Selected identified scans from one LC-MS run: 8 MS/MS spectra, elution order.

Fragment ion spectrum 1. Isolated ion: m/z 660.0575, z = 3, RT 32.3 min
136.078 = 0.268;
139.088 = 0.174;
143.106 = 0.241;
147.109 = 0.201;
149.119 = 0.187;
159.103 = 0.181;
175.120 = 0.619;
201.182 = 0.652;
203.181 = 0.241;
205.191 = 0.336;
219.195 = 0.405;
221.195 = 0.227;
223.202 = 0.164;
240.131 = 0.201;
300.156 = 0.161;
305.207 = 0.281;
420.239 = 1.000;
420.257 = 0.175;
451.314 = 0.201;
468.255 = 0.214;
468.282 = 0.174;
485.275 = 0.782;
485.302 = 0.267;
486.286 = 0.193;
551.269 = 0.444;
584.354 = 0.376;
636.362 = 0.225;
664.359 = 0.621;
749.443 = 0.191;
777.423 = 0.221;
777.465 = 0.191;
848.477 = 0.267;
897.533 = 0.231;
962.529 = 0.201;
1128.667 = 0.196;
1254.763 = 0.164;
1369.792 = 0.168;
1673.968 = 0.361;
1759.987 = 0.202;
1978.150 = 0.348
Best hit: [+304.2054]-DMLLANK[+304.2054]VPAAAR (99%)
Monoisotopic mass: 1977.1655 Da
Backbone bonds with an ion: 9 of 12
Annotated peaks:
136.078 = 0.268 (?);
139.088 = 0.174 (?);
143.106 = 0.241 (?);
147.109 = 0.201 (?);
149.119 = 0.187 (?);
159.103 = 0.181 (y3^2);
175.120 = 0.619 (y1);
201.182 = 0.652 (?);
203.181 = 0.241 (?);
205.191 = 0.336 (?);
219.195 = 0.405 (?);
221.195 = 0.227 (?);
223.202 = 0.164 (?);
240.131 = 0.201 (?);
300.156 = 0.161 (?);
305.207 = 0.281 (?);
420.239 = 1.000 (b1);
420.257 = 0.175 (?);
451.314 = 0.201 (?);
468.255 = 0.214 (y5-17);
468.282 = 0.174 (?);
485.275 = 0.782 (y5);
485.302 = 0.267 (?);
486.286 = 0.193 (?);
551.269 = 0.444 (b2);
584.354 = 0.376 (y6);
636.362 = 0.225 (a3);
664.359 = 0.621 (b3);
749.443 = 0.191 (?);
777.423 = 0.221 (?);
777.465 = 0.191 (?);
848.477 = 0.267 (b5);
897.533 = 0.231 (?);
962.529 = 0.201 (b6);
1128.667 = 0.196 (?);
1254.763 = 0.164 (?);
1369.792 = 0.168 (?);
1673.968 = 0.361 (?);
1759.987 = 0.202 (?);
1978.150 = 0.348 (?)

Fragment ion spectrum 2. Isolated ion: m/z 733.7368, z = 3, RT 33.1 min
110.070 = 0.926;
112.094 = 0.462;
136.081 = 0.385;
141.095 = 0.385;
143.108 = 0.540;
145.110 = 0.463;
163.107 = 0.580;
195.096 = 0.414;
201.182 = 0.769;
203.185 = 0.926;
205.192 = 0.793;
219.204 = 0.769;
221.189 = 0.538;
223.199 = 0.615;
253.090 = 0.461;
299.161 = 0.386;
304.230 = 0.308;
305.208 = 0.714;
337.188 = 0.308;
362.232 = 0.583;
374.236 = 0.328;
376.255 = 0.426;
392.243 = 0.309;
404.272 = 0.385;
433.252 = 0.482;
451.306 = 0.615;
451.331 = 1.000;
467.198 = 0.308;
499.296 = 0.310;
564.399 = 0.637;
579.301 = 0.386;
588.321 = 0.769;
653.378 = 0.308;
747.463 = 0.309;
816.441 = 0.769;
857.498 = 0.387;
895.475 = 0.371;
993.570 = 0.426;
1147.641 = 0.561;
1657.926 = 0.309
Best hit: [+304.2054]-APDVEVHGPEWNLK[+304.2054] (90%)
Monoisotopic mass: 2198.1945 Da
Backbone bonds with an ion: 6 of 13
Annotated peaks:
110.070 = 0.926 (H immonium);
112.094 = 0.462 (?);
136.081 = 0.385 (?);
141.095 = 0.385 (?);
143.108 = 0.540 (?);
145.110 = 0.463 (?);
163.107 = 0.580 (?);
195.096 = 0.414 (?);
201.182 = 0.769 (?);
203.185 = 0.926 (?);
205.192 = 0.793 (?);
219.204 = 0.769 (?);
221.189 = 0.538 (?);
223.199 = 0.615 (?);
253.090 = 0.461 (?);
299.161 = 0.386 (?);
304.230 = 0.308 (?);
305.208 = 0.714 (?);
337.188 = 0.308 (?);
362.232 = 0.583 (?);
374.236 = 0.328 (?);
376.255 = 0.426 (b1);
392.243 = 0.309 (?);
404.272 = 0.385 (?);
433.252 = 0.482 (?);
451.306 = 0.615 (?);
451.331 = 1.000 (?);
467.198 = 0.308 (?);
499.296 = 0.310 (?);
564.399 = 0.637 (y2);
579.301 = 0.386 (?);
588.321 = 0.769 (b3);
653.378 = 0.308 (?);
747.463 = 0.309 (?);
816.441 = 0.769 (b5);
857.498 = 0.387 (?);
895.475 = 0.371 (?);
993.570 = 0.426 (y5);
1147.641 = 0.561 (y7);
1657.926 = 0.309 (?)

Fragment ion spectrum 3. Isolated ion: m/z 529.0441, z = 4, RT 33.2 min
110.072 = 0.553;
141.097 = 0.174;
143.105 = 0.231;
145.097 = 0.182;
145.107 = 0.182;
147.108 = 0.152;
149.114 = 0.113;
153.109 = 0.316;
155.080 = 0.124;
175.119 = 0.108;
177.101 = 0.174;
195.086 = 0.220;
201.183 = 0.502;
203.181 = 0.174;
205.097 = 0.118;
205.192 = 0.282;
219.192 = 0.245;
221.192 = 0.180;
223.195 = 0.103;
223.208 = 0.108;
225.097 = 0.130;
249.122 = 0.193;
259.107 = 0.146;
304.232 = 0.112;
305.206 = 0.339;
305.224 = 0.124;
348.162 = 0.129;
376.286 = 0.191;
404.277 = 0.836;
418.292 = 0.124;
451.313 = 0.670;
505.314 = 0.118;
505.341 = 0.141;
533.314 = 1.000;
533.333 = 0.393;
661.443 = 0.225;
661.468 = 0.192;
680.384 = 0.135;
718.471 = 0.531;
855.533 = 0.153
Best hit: [+304.2054]-VEFSGFEASHGPIK[+304.2054] (99%)
Monoisotopic mass: 2112.1465 Da
Backbone bonds with an ion: 7 of 13
Annotated peaks:
110.072 = 0.553 (H immonium);
141.097 = 0.174 (?);
143.105 = 0.231 (?);
145.097 = 0.182 (?);
145.107 = 0.182 (?);
147.108 = 0.152 (?);
149.114 = 0.113 (?);
153.109 = 0.316 (?);
155.080 = 0.124 (?);
175.119 = 0.108 (?);
177.101 = 0.174 (?);
195.086 = 0.220 (?);
201.183 = 0.502 (?);
203.181 = 0.174 (?);
205.097 = 0.118 (?);
205.192 = 0.282 (?);
219.192 = 0.245 (?);
221.192 = 0.180 (?);
223.195 = 0.103 (?);
223.208 = 0.108 (?);
225.097 = 0.130 (?);
249.122 = 0.193 (?);
259.107 = 0.146 (?);
304.232 = 0.112 (?);
305.206 = 0.339 (?);
305.224 = 0.124 (?);
348.162 = 0.129 (?);
376.286 = 0.191 (a1);
404.277 = 0.836 (b1);
418.292 = 0.124 (?);
451.313 = 0.670 (y1);
505.314 = 0.118 (a2);
505.341 = 0.141 (?);
533.314 = 1.000 (b2);
533.333 = 0.393 (?);
661.443 = 0.225 (y3);
661.468 = 0.192 (?);
680.384 = 0.135 (b3);
718.471 = 0.531 (y4);
855.533 = 0.153 (y5)

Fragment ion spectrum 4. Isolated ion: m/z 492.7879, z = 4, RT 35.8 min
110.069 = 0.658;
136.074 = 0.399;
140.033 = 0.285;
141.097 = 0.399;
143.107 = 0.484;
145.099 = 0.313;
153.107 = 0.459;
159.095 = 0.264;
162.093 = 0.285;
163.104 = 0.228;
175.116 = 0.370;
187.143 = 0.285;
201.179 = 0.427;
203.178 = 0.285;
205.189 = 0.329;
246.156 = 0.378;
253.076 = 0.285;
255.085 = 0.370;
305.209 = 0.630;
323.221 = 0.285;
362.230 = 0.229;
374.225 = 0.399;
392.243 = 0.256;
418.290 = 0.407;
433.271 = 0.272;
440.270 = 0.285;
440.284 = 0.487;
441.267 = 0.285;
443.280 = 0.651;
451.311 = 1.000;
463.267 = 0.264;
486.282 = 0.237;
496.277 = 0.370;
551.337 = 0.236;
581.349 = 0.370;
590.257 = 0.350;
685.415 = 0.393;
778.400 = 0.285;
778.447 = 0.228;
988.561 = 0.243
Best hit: [+304.2054]-LIRDEGLAVMDK[+304.2054] (90%)
Monoisotopic mass: 1967.1335 Da
Backbone bonds with an ion: 4 of 11
Annotated peaks:
110.069 = 0.658 (?);
136.074 = 0.399 (?);
140.033 = 0.285 (?);
141.097 = 0.399 (?);
143.107 = 0.484 (?);
145.099 = 0.313 (?);
153.107 = 0.459 (?);
159.095 = 0.264 (?);
162.093 = 0.285 (?);
163.104 = 0.228 (?);
175.116 = 0.370 (?);
187.143 = 0.285 (?);
201.179 = 0.427 (?);
203.178 = 0.285 (?);
205.189 = 0.329 (?);
246.156 = 0.378 (?);
253.076 = 0.285 (?);
255.085 = 0.370 (?);
305.209 = 0.630 (?);
323.221 = 0.285 (?);
362.230 = 0.229 (?);
374.225 = 0.399 (?);
392.243 = 0.256 (?);
418.290 = 0.407 (b1);
433.271 = 0.272 (?);
440.270 = 0.285 (?);
440.284 = 0.487 (?);
441.267 = 0.285 (?);
443.280 = 0.651 (?);
451.311 = 1.000 (y1);
463.267 = 0.264 (?);
486.282 = 0.237 (b6-17^2);
496.277 = 0.370 (?);
551.337 = 0.236 (b7^2);
581.349 = 0.370 (?);
590.257 = 0.350 (?);
685.415 = 0.393 (?);
778.400 = 0.285 (?);
778.447 = 0.228 (y4-18);
988.561 = 0.243 (b6)

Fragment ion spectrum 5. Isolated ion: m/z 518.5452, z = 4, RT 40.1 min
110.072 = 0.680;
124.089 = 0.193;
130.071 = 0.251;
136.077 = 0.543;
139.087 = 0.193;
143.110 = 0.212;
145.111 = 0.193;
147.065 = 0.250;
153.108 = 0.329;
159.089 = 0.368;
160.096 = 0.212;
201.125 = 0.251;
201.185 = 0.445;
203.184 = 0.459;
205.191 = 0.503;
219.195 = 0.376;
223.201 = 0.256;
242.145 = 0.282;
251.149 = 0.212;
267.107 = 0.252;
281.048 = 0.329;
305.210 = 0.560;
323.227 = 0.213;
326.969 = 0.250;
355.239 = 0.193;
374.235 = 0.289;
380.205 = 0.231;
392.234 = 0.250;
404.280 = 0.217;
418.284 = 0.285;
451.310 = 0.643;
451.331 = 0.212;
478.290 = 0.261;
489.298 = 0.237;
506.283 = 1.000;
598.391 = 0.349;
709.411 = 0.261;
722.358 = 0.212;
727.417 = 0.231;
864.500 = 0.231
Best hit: [+304.2054]-SNFSILQLHEFK[+304.2054] (99%)
Monoisotopic mass: 2070.1723 Da
Backbone bonds with an ion: 6 of 11
Annotated peaks:
110.072 = 0.680 (H immonium);
124.089 = 0.193 (?);
130.071 = 0.251 (?);
136.077 = 0.543 (?);
139.087 = 0.193 (?);
143.110 = 0.212 (?);
145.111 = 0.193 (?);
147.065 = 0.250 (?);
153.108 = 0.329 (?);
159.089 = 0.368 (?);
160.096 = 0.212 (?);
201.125 = 0.251 (?);
201.185 = 0.445 (?);
203.184 = 0.459 (?);
205.191 = 0.503 (?);
219.195 = 0.376 (?);
223.201 = 0.256 (?);
242.145 = 0.282 (?);
251.149 = 0.212 (?);
267.107 = 0.252 (?);
281.048 = 0.329 (?);
305.210 = 0.560 (tag ion);
323.227 = 0.213 (?);
326.969 = 0.250 (?);
355.239 = 0.193 (?);
374.235 = 0.289 (?);
380.205 = 0.231 (?);
392.234 = 0.250 (?);
404.280 = 0.217 (?);
418.284 = 0.285 (?);
451.310 = 0.643 (y1);
451.331 = 0.212 (?);
478.290 = 0.261 (a2);
489.298 = 0.237 (y5^2);
506.283 = 1.000 (b2);
598.391 = 0.349 (y2);
709.411 = 0.261 (y3-18);
722.358 = 0.212 (?);
727.417 = 0.231 (y3);
864.500 = 0.231 (y4)

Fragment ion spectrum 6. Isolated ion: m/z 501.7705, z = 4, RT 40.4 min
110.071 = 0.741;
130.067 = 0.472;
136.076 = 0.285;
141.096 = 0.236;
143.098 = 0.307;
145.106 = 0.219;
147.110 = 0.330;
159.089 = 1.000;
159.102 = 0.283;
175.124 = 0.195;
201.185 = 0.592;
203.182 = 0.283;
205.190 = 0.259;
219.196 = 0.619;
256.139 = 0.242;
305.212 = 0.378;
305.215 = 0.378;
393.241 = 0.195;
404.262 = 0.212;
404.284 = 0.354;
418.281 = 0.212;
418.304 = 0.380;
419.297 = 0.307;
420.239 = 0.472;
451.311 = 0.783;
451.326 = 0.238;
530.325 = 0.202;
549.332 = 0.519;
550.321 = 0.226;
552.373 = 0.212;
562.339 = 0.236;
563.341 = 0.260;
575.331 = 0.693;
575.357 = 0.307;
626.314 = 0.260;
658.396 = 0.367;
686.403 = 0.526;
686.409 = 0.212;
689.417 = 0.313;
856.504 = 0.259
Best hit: [+304.2054]-LMHVAYEEFEK[+304.2054] (99%)
Monoisotopic mass: 2003.0648 Da
Backbone bonds with an ion: 6 of 10
Annotated peaks:
110.071 = 0.741 (H immonium);
130.067 = 0.472 (?);
136.076 = 0.285 (Y immonium);
141.096 = 0.236 (?);
143.098 = 0.307 (?);
145.106 = 0.219 (?);
147.110 = 0.330 (?);
159.089 = 1.000 (?);
159.102 = 0.283 (?);
175.124 = 0.195 (?);
201.185 = 0.592 (?);
203.182 = 0.283 (?);
205.190 = 0.259 (?);
219.196 = 0.619 (?);
256.139 = 0.242 (?);
305.212 = 0.378 (?);
305.215 = 0.378 (tag ion);
393.241 = 0.195 (b4^2);
404.262 = 0.212 (?);
404.284 = 0.354 (?);
418.281 = 0.212 (?);
418.304 = 0.380 (b1);
419.297 = 0.307 (?);
420.239 = 0.472 (?);
451.311 = 0.783 (y1);
451.326 = 0.238 (?);
530.325 = 0.202 (?);
549.332 = 0.519 (b2);
550.321 = 0.226 (?);
552.373 = 0.212 (?);
562.339 = 0.236 (y2-18);
563.341 = 0.260 (y2-17);
575.331 = 0.693 (?);
575.357 = 0.307 (?);
626.314 = 0.260 (?);
658.396 = 0.367 (a3);
686.403 = 0.526 (b3);
686.409 = 0.212 (?);
689.417 = 0.313 (?);
856.504 = 0.259 (b5)

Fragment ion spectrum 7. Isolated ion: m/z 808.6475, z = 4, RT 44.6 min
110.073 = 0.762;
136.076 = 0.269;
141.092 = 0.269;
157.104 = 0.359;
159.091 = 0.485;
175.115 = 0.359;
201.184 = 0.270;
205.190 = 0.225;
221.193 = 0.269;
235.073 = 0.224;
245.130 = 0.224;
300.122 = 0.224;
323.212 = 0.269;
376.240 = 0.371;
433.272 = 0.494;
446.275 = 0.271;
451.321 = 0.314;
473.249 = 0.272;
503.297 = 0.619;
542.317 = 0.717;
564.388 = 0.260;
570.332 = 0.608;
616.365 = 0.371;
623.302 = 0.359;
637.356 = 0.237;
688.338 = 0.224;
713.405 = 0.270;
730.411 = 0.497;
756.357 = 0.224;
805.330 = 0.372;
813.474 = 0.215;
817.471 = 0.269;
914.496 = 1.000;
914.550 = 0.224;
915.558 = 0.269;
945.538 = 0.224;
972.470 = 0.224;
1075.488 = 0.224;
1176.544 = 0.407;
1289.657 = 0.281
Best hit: [+304.2054]-AGHPFMWNEHLGYVLTC[+57.0215]PSNLGTGLR (90%)
Monoisotopic mass: 3230.6060 Da
Backbone bonds with an ion: 10 of 25
Annotated peaks:
110.073 = 0.762 (H immonium);
136.076 = 0.269 (Y immonium);
141.092 = 0.269 (?);
157.104 = 0.359 (?);
159.091 = 0.485 (W immonium);
175.115 = 0.359 (?);
201.184 = 0.270 (?);
205.190 = 0.225 (?);
221.193 = 0.269 (?);
235.073 = 0.224 (?);
245.130 = 0.224 (internal-PF);
300.122 = 0.224 (?);
323.212 = 0.269 (?);
376.240 = 0.371 (?);
433.272 = 0.494 (b2);
446.275 = 0.271 (y4);
451.321 = 0.314 (?);
473.249 = 0.272 (b6^2);
503.297 = 0.619 (y5);
542.317 = 0.717 (?);
564.388 = 0.260 (?);
570.332 = 0.608 (b3);
616.365 = 0.371 (?);
623.302 = 0.359 (b8^2);
637.356 = 0.237 (?);
688.338 = 0.224 (?);
713.405 = 0.270 (y7-17);
730.411 = 0.497 (y7);
756.357 = 0.224 (b10^2);
805.330 = 0.372 (internal-PFMWNE);
813.474 = 0.215 (?);
817.471 = 0.269 (?);
914.496 = 1.000 (y9);
914.550 = 0.224 (?);
915.558 = 0.269 (?);
945.538 = 0.224 (?);
972.470 = 0.224 (b14^2);
1075.488 = 0.224 (?);
1176.544 = 0.407 (?);
1289.657 = 0.281 (?)

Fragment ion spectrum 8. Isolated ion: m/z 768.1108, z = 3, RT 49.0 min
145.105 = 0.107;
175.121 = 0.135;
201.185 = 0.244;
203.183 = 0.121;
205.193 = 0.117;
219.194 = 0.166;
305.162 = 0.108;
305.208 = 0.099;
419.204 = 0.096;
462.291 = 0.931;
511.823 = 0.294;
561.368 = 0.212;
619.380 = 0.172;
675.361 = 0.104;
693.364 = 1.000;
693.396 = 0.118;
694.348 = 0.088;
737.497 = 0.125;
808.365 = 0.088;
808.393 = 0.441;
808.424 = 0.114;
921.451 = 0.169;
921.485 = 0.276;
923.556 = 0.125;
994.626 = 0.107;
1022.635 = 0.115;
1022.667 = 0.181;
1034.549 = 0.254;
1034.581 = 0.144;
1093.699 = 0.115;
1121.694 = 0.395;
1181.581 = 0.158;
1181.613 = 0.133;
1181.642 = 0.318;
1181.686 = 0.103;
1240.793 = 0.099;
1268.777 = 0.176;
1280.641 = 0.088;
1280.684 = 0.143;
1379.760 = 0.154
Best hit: [+304.2054]-K[+304.2054]ADVVFLLDGSINFR (99%)
Monoisotopic mass: 2301.3306 Da
Backbone bonds with an ion: 8 of 14
Annotated peaks:
145.105 = 0.107 (?);
175.121 = 0.135 (y1);
201.185 = 0.244 (?);
203.183 = 0.121 (?);
205.193 = 0.117 (?);
219.194 = 0.166 (?);
305.162 = 0.108 (y2-17);
305.208 = 0.099 (tag ion);
419.204 = 0.096 (y3-17);
462.291 = 0.931 (b3^2);
511.823 = 0.294 (b4^2);
561.368 = 0.212 (b5^2);
619.380 = 0.172 (?);
675.361 = 0.104 (y6-18);
693.364 = 1.000 (y6);
693.396 = 0.118 (?);
694.348 = 0.088 (?);
737.497 = 0.125 (?);
808.365 = 0.088 (?);
808.393 = 0.441 (y7);
808.424 = 0.114 (?);
921.451 = 0.169 (?);
921.485 = 0.276 (y8);
923.556 = 0.125 (?);
994.626 = 0.107 (?);
1022.635 = 0.115 (b4);
1022.667 = 0.181 (?);
1034.549 = 0.254 (y9);
1034.581 = 0.144 (?);
1093.699 = 0.115 (?);
1121.694 = 0.395 (b5);
1181.581 = 0.158 (?);
1181.613 = 0.133 (?);
1181.642 = 0.318 (y10);
1181.686 = 0.103 (?);
1240.793 = 0.099 (?);
1268.777 = 0.176 (b6);
1280.641 = 0.088 (?);
1280.684 = 0.143 (y11);
1379.760 = 0.154 (y12)

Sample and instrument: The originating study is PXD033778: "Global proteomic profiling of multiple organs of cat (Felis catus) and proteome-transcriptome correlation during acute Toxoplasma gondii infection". The origin of the sample is Felis catus. Enzyme used for proteolysis: trypsin. Spectrometer: TripleTOF 5600.